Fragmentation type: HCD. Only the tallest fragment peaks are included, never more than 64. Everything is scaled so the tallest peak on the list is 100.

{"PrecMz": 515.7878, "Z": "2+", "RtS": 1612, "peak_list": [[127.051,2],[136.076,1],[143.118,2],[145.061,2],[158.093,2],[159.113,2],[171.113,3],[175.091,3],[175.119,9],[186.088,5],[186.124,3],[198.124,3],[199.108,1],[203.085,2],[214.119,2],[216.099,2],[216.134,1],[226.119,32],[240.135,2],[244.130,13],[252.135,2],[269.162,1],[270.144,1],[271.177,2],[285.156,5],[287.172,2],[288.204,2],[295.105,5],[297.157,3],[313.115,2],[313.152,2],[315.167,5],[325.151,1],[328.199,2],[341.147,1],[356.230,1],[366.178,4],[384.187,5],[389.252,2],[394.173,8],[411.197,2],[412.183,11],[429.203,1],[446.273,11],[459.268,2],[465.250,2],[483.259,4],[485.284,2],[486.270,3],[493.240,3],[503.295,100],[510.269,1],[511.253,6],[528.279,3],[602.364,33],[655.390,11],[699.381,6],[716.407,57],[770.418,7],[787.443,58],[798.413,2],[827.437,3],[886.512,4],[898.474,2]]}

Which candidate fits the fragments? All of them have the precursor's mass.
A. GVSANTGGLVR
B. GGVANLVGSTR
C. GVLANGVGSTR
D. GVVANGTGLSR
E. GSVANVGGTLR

Final answer: E, GSVANVGGTLR.

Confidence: 99%
Marked peaks:
127.051	b2-H2O
143.118	int VA-CO
145.061	b2
158.093	y1-NH3
171.113	int VA
175.119	y1
186.088	int AN
186.124	int NV-CO
214.119	int NV
216.099	int GGT
216.134	a3
226.119	b3-H2O
244.130	b3
271.177	y2-NH3
285.156	int VAN
287.172	a4
288.204	y2
297.157	b4-H2O
315.167	b4
389.252	y3
411.197	b5-H2O
412.183	b5-NH3
446.273	y4
485.284	y5-H2O
486.270	y5-NH3
503.295	y5
510.269	b6-H2O
511.253	b6-NH3
528.279	b6
602.364	y6
699.381	y7-NH3
716.407	y7
770.418	y8-NH3
787.443	y8
886.512	y9